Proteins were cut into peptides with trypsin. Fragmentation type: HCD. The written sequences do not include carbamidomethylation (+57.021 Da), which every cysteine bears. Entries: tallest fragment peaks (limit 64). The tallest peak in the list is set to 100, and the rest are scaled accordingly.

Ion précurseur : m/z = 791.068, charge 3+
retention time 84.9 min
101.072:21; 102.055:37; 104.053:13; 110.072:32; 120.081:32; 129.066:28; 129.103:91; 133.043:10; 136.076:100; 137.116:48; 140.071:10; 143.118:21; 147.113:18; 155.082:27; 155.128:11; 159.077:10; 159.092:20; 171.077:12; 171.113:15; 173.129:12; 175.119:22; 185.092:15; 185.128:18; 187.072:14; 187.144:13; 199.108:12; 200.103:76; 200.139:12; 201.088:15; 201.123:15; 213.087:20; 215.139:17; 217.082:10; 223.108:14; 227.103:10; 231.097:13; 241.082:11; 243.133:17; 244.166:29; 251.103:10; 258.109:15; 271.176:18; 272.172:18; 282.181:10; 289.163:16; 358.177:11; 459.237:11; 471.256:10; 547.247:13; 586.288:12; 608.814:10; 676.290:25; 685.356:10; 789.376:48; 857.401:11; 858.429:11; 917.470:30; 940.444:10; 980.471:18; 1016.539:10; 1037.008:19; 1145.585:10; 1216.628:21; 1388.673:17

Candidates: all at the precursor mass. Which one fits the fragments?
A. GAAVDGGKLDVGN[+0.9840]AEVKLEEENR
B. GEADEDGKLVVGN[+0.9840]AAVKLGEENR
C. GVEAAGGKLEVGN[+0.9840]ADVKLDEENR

Select A (GAAVDGGKLDVGN[+0.9840]AEVKLEEENR).

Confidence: 0.99
Peak identities: 101.07: a2; 102.06: imm E; 129.07: b2; 175.12: y1; 200.10: b3; 289.16: y2; 459.24: y7(2+); 547.25: y4; 608.81: y10(2+); 676.29: y5; 789.38: y6; 858.43: y15(2+); 917.47: y7; 1016.54: y8; 1037.01: y19(2+); 1145.59: y9; 1216.63: y10; 1388.67: y12